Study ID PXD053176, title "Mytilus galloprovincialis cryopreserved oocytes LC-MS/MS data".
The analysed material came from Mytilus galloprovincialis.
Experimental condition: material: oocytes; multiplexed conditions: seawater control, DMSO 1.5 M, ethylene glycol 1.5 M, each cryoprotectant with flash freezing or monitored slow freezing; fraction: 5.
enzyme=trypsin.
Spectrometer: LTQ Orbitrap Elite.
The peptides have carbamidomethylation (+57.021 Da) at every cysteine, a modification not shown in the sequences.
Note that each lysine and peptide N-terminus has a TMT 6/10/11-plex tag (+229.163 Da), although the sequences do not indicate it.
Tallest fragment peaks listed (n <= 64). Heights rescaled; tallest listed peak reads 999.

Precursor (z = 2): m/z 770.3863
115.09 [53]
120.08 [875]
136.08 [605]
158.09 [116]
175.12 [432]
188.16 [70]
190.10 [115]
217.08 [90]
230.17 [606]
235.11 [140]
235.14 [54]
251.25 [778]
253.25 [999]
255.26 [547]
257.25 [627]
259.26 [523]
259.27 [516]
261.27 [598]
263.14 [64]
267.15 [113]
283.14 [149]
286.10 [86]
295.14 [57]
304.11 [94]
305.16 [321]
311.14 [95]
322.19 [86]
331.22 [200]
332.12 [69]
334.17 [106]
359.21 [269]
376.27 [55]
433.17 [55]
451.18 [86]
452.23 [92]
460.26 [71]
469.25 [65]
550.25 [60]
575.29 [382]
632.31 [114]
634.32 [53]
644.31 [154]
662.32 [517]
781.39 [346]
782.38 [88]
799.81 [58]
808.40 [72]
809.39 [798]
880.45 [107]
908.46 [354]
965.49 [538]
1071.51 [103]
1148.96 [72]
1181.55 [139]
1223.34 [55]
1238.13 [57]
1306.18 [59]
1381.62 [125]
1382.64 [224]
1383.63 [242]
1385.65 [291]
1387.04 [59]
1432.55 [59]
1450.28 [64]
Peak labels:
| m/z | ion |
|---|---|
| 175.12 | y1 |
| 322.19 | y2 |
| 469.25 | y3 |
| 632.31 | y4 |
| 965.49 | y7 |
| 1181.55 | y9 |
| 359.21 | b1 |
| 460.26 | b2 |
| 575.29 | b3 |
| 662.32 | b4 |
| 809.39 | b5 |
| 908.46 | b6 |
| 1071.51 | b7 |
| 158.09 | y1-NH3 |
| 305.16 | y2-NH3 |
| 452.23 | y3-NH3 |
| 644.31 | b4-H2O |
| 331.22 | a1 |
| 781.39 | a5 |
| 880.45 | a6 |
| 217.08 | internal TD |
| 235.11 | internal SF |
| 235.14 | internal VY-CO |
| 263.14 | internal VY |
| 267.15 | internal FF-CO |
| 283.14 | internal YF-CO |
| 286.10 | internal TDS-H2O |
| 295.14 | internal FF |
| 304.11 | internal TDS |
| 311.14 | internal YF |
| 334.17 | internal SFV |
| 451.18 | internal TDSF |
| 120.08 | Imm-F |
| 136.08 | Imm-Y |
| 230.17 | whole tag |
Sequences that fit: {"ETDSFVYFFR": 0.99}
Modified residues: only the fixed ones; Elemental formula: C71[13C]4H103N14[15N]O20; Monoisotopic mass: 1538.7608 Da; Error: -1.8 ppm; Matched intensity: 56%; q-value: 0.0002; Measured neutral mass: 1538.758 Da